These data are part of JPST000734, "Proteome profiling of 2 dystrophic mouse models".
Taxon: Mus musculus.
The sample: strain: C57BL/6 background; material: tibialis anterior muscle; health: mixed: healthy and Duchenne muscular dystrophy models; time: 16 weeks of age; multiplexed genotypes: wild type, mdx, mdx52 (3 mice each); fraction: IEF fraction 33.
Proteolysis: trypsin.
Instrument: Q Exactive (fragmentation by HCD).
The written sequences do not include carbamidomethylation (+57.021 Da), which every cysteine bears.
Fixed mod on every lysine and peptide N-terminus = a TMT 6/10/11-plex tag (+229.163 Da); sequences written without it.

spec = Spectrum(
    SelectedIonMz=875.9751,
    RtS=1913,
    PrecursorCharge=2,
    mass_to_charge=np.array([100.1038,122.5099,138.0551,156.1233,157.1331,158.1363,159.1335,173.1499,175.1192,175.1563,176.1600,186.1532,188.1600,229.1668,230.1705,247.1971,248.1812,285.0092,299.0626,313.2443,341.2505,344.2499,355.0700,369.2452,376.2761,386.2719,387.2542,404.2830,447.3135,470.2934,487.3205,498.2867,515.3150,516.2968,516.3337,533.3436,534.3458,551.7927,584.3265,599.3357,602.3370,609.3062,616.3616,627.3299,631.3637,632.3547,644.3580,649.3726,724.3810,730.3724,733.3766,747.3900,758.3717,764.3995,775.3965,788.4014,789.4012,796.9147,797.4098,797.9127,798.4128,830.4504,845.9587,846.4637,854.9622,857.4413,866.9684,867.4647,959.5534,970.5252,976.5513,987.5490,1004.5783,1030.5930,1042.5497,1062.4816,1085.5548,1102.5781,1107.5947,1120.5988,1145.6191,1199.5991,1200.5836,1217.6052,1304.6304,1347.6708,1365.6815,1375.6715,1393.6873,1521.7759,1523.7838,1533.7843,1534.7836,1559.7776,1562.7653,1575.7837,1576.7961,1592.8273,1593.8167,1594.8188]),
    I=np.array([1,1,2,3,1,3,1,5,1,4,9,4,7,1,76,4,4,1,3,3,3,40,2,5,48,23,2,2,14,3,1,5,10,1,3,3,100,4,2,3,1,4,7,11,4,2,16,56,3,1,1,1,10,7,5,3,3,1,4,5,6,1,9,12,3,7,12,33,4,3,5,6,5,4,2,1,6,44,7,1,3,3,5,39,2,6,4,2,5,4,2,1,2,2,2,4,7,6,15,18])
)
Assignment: REEMVLDDSAK
Match probability: 0.99
Monoisotopic mass: 1749.9337 Da; Matched intensity: 69%; Bond coverage: 9 of 10; Measured neutral mass: 1749.936 Da
Peak annotations:
ion	m/z
y1	376.2761
y2	447.3135
y3	534.3458
y4	649.3726
y5	764.3995
y7	976.5513
y8	1107.5947
y10	1365.6815
b1	386.2719
b2	515.3150
b3	644.3580
b4	775.3965
b6	987.5490
b7	1102.5781
b7++	551.7927
b8	1217.6052
b8++	609.3062
b9	1304.6304
b10	1375.6715
y3-H2O	516.3337
y4-H2O	631.3637
y10-H2O	1347.6708
b2-NH3	498.2867
b3-NH3	627.3299
b4-NH3	758.3717
b5-NH3	857.4413
b6-NH3	970.5252
b7-NH3	1085.5548
b8-H2O	1199.5991
b8-NH3	1200.5836
a2	487.3205
a3	616.3616
a6	959.5534
precursor-H2O++	866.9684
precursor-NH3++	867.4647
tag ion	230.1705